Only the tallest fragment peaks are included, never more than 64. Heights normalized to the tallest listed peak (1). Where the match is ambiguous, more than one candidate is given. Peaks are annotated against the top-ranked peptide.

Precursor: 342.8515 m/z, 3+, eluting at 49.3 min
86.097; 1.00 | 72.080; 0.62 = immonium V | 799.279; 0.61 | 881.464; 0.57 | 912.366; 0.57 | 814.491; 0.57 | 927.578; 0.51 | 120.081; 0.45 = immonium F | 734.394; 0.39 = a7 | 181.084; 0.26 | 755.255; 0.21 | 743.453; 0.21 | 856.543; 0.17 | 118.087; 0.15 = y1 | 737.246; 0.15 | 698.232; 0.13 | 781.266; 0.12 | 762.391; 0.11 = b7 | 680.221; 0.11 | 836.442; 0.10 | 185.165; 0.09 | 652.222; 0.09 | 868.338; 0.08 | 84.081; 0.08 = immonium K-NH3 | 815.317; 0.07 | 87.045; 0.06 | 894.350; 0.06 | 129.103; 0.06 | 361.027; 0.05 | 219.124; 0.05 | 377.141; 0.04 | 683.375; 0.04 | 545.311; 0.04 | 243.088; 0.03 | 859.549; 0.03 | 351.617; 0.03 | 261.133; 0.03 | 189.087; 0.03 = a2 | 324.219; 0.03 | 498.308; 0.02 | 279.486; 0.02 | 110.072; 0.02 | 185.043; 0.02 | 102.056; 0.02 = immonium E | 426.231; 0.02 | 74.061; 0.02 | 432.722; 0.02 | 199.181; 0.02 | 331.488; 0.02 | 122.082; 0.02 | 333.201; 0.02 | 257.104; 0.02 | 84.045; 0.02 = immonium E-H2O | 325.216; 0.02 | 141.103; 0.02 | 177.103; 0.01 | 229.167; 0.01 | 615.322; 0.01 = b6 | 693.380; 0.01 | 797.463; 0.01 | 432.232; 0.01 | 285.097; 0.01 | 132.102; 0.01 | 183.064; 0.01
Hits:
  SERKGGFFV (high, 90%)
PTMs: none
Formula: C47H71N13O13
Calculated mass: 1025.5294 Da
Explained intensity: 22%
Bond coverage: 3 of 8
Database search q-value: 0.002
Protein match: N-alpha-acetyltransferase 20 (NAA20, P61599)
Location: 100-108
Observed mass: 1025.533 Da

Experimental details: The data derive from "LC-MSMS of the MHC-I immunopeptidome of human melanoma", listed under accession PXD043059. Species sampled: Homo sapiens. Recorded for this sample: extract: MHC class I immunoprecipitated peptides. No protease step here; the peptides were measured undigested. The mass spectrometer was orbitrap.